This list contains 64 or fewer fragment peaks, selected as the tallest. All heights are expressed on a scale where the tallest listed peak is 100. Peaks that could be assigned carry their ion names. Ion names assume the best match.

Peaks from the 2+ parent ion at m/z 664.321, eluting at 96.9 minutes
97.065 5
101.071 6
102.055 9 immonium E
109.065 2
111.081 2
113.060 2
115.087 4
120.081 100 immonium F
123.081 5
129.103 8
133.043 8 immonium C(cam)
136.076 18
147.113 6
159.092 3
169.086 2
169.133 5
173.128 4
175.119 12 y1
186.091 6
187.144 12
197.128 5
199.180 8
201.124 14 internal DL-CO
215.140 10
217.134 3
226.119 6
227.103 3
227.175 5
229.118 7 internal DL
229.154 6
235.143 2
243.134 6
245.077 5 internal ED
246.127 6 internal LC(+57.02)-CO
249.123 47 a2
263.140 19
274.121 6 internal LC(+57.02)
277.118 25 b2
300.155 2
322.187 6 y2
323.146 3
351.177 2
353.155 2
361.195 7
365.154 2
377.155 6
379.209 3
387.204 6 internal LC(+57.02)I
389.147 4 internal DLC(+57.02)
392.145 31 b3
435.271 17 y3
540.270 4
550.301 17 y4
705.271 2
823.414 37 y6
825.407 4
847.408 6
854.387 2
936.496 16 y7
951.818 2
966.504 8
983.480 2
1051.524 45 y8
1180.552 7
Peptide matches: {"FEDLC(+57.02)IDLFR": "secure, 99%"}
PTMs: carbamidomethylation on C5
Elemental formula: C60H90N14O18S
Bond coverage: 7 of 9
Taxon: Giardia intestinalis
Measured neutral mass: 1326.627 Da
Residues the ladder does not order: F1-E2, C5-I6

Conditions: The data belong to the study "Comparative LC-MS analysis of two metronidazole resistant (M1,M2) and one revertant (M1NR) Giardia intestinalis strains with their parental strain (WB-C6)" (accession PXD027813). organism=Giardia lamblia ATCC 50803. Digestion was done with trypsin. Data were collected with HCD fragmentation on Q Exactive Plus.